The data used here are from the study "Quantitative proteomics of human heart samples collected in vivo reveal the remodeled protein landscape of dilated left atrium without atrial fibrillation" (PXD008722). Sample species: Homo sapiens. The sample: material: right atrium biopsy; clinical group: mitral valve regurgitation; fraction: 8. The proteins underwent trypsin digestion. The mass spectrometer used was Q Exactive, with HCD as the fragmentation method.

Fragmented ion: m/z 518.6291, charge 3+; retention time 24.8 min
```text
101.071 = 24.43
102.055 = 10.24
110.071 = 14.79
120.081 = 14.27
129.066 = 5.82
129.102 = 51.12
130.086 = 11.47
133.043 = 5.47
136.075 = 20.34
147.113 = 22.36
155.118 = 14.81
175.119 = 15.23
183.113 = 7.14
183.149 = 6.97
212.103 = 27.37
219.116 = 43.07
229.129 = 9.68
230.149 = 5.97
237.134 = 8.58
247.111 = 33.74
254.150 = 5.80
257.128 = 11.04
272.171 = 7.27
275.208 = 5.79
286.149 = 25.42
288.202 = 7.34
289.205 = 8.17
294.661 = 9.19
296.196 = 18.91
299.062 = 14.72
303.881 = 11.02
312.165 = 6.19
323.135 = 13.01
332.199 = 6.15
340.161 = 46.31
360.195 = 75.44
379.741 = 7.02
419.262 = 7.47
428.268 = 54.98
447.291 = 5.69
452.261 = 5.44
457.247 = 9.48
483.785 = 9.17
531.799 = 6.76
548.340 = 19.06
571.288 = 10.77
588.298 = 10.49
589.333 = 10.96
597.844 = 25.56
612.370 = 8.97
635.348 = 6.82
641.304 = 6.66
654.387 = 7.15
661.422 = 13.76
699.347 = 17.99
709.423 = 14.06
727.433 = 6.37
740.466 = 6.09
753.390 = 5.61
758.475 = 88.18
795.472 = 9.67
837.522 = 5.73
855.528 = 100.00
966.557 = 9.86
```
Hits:
#1 M[+15.9949]VIPNQPPLTATKK, probability 0.99
Mods: oxidation on M1
Calculated mass: 1552.8647 Da
Explained intensity: 72%
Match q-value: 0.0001
Measured neutral mass: 1552.865 Da
Labelled peaks: immonium Q = 101.071; y1-H2O = 129.102; y1-NH3 = 130.086; y1 = 147.113; b2-CH4SO = 183.113; PN internal = 212.103; a2 = 219.116; TK internal = 230.149; b2 = 247.111; y2 = 275.208; b3-CH4SO = 296.196; a3 = 332.199; PNQ internal = 340.161; b3 = 360.195; y7++ = 379.741; y8-H2O++ = 419.262; y8++ = 428.268; y4 = 447.291; b4 = 457.247; y9-NH3++ = 483.785; y5 = 548.340; b5 = 571.288; y11-NH3++ = 589.333; y11++ = 597.844; PLTATK internal = 612.370; b6-CH4SO = 635.348; y12++ = 654.387; y6 = 661.422; b6 = 699.347; y7-H2O = 740.466; y7 = 758.475; y8-H2O = 837.522; y8 = 855.528; y9-NH3 = 966.557